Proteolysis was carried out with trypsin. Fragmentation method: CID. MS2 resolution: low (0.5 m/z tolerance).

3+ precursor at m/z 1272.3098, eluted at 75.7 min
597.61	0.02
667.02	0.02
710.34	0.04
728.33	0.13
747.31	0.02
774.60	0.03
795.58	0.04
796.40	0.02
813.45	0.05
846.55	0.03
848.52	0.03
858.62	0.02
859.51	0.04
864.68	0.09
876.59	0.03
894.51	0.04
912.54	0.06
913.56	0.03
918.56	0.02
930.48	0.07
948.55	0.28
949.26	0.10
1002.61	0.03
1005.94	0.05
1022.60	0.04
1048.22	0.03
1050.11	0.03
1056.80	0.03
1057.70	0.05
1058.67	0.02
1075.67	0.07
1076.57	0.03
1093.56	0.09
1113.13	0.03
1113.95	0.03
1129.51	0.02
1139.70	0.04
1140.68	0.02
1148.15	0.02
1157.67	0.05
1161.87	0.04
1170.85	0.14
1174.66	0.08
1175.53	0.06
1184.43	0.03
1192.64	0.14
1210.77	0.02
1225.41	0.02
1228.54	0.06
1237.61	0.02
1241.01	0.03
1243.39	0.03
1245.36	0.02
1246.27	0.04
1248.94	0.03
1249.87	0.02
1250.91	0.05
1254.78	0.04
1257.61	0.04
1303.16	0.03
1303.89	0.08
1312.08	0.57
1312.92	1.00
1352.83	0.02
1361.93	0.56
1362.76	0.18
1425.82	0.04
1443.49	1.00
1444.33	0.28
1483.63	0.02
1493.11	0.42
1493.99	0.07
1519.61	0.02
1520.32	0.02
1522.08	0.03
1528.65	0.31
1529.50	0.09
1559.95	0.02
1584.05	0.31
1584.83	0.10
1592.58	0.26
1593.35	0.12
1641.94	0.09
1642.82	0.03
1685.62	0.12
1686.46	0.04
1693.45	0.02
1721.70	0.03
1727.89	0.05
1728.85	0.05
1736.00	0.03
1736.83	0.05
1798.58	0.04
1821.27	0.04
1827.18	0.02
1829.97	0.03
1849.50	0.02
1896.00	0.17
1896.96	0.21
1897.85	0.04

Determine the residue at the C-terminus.
R, arginine.

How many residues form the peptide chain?
It contains 37 residues.

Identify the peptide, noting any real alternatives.
TGSVTSVQAVYVPADDLTDPAPATTFAHLDAQTVLSR - 0.99

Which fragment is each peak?
774.60 y7
864.68 y16++
912.54 b10-H2O
930.48 b10
948.55 y18++
1002.61 y9
1093.56 b11
1113.13 y21++
1139.70 y10
1140.68 y10 isotope
1170.85 y22++
1174.66 b12-H2O
1192.64 b12
1210.77 y11
1312.08 y25++
1361.93 y26++
1443.49 y27++
1493.11 y28++
1528.65 y29++
1559.95 y14
1592.58 y30++
1641.94 y31++
1685.62 y32++
1727.89 y16
1728.85 y16 isotope
1736.00 y33++
1896.00 y18
1896.96 y18 isotope

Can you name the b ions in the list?
b10, b11 and b12.

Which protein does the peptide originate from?
ATP synthase subunit beta (atpD, A0A1M6DXH1, Butyrivibrio fibrisolvens), residues 289 to 325.